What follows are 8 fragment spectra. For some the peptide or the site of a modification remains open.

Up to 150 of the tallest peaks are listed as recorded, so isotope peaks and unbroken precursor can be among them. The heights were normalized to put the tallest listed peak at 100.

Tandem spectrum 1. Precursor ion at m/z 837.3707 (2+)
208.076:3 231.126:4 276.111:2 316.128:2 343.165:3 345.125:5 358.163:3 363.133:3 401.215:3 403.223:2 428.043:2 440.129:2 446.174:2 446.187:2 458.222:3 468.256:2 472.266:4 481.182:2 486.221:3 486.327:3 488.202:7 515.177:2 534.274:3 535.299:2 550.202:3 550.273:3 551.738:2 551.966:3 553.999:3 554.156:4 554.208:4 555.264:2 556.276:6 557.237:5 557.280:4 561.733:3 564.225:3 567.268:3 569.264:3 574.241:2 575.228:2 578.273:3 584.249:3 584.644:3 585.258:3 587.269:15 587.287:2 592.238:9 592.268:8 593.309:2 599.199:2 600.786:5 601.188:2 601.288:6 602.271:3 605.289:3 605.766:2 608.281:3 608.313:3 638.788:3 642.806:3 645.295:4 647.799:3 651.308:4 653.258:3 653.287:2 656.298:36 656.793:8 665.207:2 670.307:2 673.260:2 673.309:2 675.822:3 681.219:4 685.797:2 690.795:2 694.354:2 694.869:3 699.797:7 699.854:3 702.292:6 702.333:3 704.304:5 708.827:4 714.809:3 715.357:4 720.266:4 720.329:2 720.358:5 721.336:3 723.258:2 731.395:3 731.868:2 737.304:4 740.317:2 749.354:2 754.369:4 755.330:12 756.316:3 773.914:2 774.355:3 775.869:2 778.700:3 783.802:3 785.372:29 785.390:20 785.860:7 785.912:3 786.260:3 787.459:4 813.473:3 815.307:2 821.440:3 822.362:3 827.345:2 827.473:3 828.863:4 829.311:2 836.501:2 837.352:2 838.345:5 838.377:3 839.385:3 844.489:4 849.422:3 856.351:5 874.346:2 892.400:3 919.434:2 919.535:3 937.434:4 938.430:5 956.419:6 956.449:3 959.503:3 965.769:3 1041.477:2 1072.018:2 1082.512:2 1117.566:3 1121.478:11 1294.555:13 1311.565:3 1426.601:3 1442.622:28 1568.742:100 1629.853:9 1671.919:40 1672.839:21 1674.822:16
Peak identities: 345.125 is b4-H2O; 363.133 is b4; 446.174 is b5-H2O; 592.238 is b6; 702.292 is y6-NH3; 737.304 is b7-H2O; 828.863 is precursor-NH3++; 856.351 is b8; 919.434 is y8; 1082.512 is y9; 1294.555 is b12-NH3; 1311.565 is b12; 1442.622 is b13
What it could be:
1) M(ox)GGTTQYTVNNQMVN, low

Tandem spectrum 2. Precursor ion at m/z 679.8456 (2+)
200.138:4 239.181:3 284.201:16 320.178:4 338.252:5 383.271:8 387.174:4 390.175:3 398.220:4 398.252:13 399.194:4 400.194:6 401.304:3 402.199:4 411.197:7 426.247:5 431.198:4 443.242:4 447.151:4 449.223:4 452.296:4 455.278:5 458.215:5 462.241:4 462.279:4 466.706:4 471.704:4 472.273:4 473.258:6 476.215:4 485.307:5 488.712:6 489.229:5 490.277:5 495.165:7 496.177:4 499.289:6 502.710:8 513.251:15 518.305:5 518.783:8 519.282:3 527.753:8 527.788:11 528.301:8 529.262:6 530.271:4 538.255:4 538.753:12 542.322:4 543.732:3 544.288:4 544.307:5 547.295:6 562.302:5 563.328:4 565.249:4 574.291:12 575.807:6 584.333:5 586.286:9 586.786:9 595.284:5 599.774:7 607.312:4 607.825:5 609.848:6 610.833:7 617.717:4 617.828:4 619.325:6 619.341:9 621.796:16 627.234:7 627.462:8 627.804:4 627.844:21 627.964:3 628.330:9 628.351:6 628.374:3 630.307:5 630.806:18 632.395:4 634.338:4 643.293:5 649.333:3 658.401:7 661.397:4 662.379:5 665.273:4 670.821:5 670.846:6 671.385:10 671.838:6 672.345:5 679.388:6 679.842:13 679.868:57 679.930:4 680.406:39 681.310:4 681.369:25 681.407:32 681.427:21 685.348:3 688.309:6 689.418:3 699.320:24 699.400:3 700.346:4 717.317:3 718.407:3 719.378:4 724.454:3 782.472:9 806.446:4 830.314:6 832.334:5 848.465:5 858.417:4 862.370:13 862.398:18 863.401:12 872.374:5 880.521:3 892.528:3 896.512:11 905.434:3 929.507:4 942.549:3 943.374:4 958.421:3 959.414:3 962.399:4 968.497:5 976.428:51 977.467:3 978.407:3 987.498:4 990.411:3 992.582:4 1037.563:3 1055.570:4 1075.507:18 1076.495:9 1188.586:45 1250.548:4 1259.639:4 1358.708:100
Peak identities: 284.201 is b3; 383.271 is b4; 398.220 is y3; 488.712 is y8++; 490.277 is int LVNY; 513.251 is y4; 538.255 is y9++; 586.286 is y10-NH3++; 586.786 is y10-NH3++ M+1; 621.796 is y11-NH3++; 630.307 is y11++; 670.846 is precursor-H2O++; 699.320 is y6; 699.400 is b7-H2O; 862.370 is y7; 958.421 is y8-H2O; 959.414 is y8-NH3; 976.428 is y8; 1075.507 is y9; 1188.586 is y10; 1259.639 is y11
What it could be:
1) VALVNYGEDH(cam)GK, very low

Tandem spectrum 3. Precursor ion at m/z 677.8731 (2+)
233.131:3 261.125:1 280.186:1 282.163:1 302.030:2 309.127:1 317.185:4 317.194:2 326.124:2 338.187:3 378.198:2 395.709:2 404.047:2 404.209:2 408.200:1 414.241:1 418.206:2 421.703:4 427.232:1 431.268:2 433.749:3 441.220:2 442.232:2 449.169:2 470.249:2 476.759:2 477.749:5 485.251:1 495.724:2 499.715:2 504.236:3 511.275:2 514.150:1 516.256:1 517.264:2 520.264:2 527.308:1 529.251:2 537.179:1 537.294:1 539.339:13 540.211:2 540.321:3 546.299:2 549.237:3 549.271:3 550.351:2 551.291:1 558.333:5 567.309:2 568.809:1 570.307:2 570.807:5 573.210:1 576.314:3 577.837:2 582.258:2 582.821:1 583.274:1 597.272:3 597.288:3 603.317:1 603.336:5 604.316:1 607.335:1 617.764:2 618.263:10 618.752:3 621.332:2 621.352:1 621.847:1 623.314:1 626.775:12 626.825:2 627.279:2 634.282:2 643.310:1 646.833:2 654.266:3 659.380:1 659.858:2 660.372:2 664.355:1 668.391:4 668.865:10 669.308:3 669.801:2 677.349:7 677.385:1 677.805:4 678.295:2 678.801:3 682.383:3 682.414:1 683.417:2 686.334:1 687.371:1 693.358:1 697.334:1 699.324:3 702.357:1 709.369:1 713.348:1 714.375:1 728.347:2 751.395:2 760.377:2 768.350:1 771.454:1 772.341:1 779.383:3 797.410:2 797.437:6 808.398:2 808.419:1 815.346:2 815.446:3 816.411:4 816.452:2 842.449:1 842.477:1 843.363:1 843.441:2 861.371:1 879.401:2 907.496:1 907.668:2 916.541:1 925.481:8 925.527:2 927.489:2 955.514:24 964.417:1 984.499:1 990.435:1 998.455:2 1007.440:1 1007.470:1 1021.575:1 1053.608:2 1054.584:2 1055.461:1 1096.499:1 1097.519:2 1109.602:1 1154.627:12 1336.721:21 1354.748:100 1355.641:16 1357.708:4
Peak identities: 539.339 is y5; 540.321 is b5-H2O; 546.299 is b10-H2O++; 558.333 is b5; 568.809 is y10-H2O++; 621.332 is y11++; 659.380 is a6; 668.865 is precursor-H2O++; 687.371 is b6; 797.410 is y7; 816.411 is b7; 925.481 is y8; 1109.602 is b10; 1154.627 is y10; 1354.748 is precursor
What it could be:
1) LSTKQEEPPVAR, low

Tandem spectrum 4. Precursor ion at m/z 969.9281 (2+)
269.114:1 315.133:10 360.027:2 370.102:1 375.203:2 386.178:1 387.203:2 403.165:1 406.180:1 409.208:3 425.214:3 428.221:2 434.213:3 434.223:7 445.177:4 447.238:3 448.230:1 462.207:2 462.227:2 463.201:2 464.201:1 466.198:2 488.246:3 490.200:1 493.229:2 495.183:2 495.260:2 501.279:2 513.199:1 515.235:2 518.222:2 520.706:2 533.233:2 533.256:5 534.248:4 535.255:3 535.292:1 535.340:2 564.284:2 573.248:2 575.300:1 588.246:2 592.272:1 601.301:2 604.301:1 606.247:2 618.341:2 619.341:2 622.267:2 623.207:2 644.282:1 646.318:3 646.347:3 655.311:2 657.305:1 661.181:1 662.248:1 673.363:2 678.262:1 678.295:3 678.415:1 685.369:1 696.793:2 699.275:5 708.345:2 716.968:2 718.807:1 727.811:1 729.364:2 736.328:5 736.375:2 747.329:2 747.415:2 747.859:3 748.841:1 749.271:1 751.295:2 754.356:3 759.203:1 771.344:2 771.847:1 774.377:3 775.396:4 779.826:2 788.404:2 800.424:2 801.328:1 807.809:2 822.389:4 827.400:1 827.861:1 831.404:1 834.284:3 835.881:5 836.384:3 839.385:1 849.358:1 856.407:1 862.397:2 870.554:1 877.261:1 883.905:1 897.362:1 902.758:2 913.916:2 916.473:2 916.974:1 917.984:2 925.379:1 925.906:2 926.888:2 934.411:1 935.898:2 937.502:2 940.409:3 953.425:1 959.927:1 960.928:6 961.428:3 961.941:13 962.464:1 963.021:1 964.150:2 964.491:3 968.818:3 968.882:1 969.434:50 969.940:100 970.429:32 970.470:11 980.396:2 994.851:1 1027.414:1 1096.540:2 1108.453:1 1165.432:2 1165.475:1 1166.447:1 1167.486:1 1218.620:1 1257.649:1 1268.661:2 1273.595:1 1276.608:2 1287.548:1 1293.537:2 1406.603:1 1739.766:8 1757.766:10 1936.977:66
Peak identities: 269.114 is y2; 315.133 is b3; 445.177 is b4-NH3; 462.207 is b4; 495.183 is y4-H2O; 515.235 is b5-H2O; 533.233 is b5; 646.318 is b6; 699.275 is y5; 771.344 is b14++; 771.847 is b14++ M+1; 774.377 is b7; 831.404 is b8; 835.881 is b15++; 836.384 is b15++ M+1; 925.379 is y16-H2O++; 925.906 is y16-NH3++; 934.411 is y16++; 960.928 is precursor-H2O++; 961.428 is precursor-H2O++ M+1; 980.396 is y8; 1096.540 is b10; 1108.453 is y9; 1165.475 is y10; 1293.537 is y11; 1406.603 is y12; 1739.766 is b16-H2O; 1757.766 is b16
What it could be:
1) AQDFAIQGQHGSWDESY, high
Intensity explained: 15% | Bonds covered: 13 of 16 | Order not shown by the fragments: Q2-D3, G11-S12, W13-D14

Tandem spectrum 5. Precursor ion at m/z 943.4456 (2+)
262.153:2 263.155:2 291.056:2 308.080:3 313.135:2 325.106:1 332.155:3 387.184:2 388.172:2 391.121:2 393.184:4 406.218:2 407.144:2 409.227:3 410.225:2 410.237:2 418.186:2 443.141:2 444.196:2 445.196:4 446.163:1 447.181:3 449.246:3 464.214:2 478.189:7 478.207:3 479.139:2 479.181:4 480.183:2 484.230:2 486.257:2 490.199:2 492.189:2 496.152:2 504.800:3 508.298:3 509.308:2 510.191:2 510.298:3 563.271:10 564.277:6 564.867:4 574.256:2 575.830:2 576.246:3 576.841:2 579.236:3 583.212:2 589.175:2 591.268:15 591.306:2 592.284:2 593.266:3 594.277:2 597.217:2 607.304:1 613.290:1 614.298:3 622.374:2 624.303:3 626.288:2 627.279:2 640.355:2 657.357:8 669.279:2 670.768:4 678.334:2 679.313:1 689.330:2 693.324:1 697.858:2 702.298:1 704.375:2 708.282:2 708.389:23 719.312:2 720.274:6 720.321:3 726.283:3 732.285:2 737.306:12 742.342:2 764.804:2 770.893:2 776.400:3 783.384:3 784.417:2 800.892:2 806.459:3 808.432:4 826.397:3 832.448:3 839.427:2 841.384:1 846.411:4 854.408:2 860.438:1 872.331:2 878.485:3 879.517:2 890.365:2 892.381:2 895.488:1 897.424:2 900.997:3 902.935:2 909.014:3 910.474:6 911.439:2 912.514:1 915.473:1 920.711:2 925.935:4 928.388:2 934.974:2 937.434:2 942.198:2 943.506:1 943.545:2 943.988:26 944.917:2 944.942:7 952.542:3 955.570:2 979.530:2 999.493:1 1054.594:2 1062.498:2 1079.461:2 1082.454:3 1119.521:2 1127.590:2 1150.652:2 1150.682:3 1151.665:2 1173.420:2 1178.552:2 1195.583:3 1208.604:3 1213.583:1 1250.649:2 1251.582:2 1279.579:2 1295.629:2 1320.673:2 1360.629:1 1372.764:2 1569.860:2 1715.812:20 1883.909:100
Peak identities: 262.153 is y2; 313.135 is b3-H2O; 409.227 is y3; 478.189 is b4; 508.298 is y4; 563.271 is a5; 564.277 is a5 M+1; 591.268 is b5; 878.485 is y8; 979.530 is y9; 1079.461 is b10; 1208.604 is y11; 1295.629 is y12; 1715.812 is y15
What it could be:
1) AVC(cam)M(ox)ISNN(deam)TAVAEVFSR, very low
2) AVC(cam)M(ox)ISN(deam)NTAVAEVFSR, very low

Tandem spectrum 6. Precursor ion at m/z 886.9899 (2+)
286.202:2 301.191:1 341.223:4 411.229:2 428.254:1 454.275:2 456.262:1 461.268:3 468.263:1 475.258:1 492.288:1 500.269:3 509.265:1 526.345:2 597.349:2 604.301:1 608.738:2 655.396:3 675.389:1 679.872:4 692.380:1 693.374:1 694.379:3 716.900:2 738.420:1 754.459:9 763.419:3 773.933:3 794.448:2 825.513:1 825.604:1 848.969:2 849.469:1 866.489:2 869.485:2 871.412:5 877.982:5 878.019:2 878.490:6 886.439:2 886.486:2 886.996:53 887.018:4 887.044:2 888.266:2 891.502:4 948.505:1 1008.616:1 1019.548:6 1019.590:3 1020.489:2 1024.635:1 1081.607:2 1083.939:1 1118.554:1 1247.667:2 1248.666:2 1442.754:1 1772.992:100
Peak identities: 341.223 is b3; 526.345 is b4; 655.396 is b5; 692.380 is y5; 716.900 is y12++; 754.459 is b6; 763.419 is y6; 877.982 is precursor-H2O++; 878.490 is precursor-NH3++; 886.996 is precursor++; 948.505 is y8; 1019.548 is y9; 1081.607 is b10; 1247.667 is y11; 1248.666 is y11 M+1; 1772.992 is precursor
What it could be:
1) NLIK(cam)EVAGQAPYEKR, low

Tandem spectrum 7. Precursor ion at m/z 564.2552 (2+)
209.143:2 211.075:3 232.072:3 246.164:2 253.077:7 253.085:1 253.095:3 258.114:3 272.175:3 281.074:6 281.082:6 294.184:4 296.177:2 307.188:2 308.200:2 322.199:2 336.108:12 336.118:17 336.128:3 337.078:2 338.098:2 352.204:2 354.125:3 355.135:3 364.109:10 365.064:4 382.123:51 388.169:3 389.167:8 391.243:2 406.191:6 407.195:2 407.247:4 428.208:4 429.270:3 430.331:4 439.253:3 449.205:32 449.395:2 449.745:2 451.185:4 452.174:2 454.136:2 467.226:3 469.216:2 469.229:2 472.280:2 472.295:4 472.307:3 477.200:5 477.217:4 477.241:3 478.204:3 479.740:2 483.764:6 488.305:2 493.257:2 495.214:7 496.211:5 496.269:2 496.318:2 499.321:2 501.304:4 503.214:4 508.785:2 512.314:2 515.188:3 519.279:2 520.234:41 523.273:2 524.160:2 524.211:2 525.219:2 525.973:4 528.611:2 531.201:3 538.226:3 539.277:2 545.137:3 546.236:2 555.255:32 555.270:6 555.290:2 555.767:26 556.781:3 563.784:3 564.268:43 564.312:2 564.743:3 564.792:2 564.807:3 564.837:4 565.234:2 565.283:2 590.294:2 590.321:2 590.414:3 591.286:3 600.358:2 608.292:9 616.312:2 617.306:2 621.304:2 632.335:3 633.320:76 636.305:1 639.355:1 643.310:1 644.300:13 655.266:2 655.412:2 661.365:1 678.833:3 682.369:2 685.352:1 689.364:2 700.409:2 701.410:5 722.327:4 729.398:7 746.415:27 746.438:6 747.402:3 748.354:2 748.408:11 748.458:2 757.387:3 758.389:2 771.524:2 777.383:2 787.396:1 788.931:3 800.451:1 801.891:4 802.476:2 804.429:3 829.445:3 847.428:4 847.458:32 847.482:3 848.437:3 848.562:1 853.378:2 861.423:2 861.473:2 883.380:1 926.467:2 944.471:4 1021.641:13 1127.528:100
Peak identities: 253.077 is a2; 281.074 is b2; 352.204 is int HTI; 354.125 is a3; 364.109 is b3-H2O; 382.123 is b3; 388.169 is int LNC(cam); 389.167 is y3-NH3; 406.191 is y3; 407.195 is y3 M+1; 477.200 is b8++; 483.764 is y8-H2O++; 495.214 is b4; 503.214 is y4-NH3; 520.234 is y4; 555.255 is precursor-H2O++; 608.292 is b5; 633.320 is y5; 722.327 is b6; 746.415 is y6; 829.445 is y7-H2O; 847.458 is y7
What it could be:
1) C(pyrocam)HTILNC(cam)AR, moderate

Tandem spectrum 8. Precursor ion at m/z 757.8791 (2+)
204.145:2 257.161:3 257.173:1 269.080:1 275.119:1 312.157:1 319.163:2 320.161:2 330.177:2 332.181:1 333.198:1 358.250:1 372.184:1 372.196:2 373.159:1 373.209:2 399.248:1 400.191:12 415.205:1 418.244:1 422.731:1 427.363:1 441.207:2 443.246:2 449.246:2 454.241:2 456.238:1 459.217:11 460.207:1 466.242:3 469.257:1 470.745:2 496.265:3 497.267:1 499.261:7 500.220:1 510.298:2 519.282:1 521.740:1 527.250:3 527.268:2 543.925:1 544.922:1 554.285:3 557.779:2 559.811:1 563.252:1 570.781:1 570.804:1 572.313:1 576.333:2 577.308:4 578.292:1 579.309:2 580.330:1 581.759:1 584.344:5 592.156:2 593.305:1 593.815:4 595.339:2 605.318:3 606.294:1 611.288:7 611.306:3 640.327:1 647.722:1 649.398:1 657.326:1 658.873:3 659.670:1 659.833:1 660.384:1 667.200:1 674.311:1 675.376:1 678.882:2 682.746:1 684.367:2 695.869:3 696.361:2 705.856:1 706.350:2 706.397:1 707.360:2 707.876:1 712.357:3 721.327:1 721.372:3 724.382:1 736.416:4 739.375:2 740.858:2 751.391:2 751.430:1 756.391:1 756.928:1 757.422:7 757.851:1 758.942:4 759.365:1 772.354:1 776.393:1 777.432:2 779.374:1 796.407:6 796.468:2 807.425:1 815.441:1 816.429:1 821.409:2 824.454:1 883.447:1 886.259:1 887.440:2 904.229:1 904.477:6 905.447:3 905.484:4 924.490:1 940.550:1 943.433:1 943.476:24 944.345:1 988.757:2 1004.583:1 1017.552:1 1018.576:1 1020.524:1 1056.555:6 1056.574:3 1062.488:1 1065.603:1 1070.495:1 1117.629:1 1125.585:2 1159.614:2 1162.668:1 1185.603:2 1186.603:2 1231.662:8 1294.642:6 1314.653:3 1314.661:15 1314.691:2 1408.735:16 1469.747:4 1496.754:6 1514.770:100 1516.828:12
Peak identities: 312.157 is b3-H2O; 333.198 is y3; 441.207 is b4-H2O; 459.217 is b4; 496.265 is y4; 497.267 is y4 M+1; 554.285 is b5-H2O; 593.305 is y9++; 611.288 is y5; 707.360 is y11++; 779.374 is y6-NH3; 796.407 is y6; 904.477 is b7; 905.484 is b7 M+1; 943.476 is y7; 1056.555 is y8; 1185.603 is y9; 1186.603 is y9 M+1; 1314.653 is y10; 1514.770 is precursor
What it could be:
1) TVEEIFK(cam)DYSAR, moderate

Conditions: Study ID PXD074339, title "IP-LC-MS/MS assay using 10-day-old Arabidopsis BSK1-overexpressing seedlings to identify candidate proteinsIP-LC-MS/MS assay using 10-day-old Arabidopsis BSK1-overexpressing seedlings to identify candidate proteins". Organism(s): Arabidopsis thaliana. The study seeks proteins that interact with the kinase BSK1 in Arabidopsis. Conditions of this sample: material: seedlings; time: 10 days; extract: anti-GFP immunoprecipitation. Peptides were generated by digestion with trypsin. Acquisition details: instrument timsTOF Pro, fragmentation CID.